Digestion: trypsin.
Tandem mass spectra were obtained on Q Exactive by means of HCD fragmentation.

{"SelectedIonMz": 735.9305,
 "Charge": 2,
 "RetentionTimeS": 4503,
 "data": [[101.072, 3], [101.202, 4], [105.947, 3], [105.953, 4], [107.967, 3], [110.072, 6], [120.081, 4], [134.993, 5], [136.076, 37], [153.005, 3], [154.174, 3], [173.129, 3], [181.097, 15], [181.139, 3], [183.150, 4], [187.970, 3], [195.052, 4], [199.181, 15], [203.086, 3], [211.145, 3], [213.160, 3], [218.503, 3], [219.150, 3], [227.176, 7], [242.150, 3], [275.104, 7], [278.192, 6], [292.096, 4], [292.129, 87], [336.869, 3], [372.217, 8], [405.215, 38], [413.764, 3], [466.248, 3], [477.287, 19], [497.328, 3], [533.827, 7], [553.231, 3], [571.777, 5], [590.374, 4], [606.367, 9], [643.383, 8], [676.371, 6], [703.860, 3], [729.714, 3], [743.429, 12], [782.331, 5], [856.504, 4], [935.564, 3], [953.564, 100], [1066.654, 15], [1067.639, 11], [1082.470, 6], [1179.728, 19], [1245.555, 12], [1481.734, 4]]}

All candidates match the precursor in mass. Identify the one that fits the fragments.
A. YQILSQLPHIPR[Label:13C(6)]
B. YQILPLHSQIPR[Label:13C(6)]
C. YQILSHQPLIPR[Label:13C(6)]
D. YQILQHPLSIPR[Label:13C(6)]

YQILPLHSQIPR[Label:13C(6)] (B). b and y ions matched in the spectrum: 10 for A, 14 for B, 10 for C and 10 for D.

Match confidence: 99%
Labelled peaks: 953.564 y8, 292.129 b2, 405.215 b3, 136.076 imm. Y, 1179.728 y10, 477.287 y8^2+, 199.181 internal IL-CO, 1066.654 y9, 743.429 y6, 606.367 y5, 372.217 y6^2+, 227.176 internal IL, 275.104 b2-NH3, 533.827 y9^2+, 278.192 y2, 110.072 imm. H, 856.504 y7, 183.150 internal LP-CO, 590.374 y10^2+, 181.139 y1, 101.072 imm. Q, 935.564 y8-H2O, 242.150 internal QI, 211.145 internal LP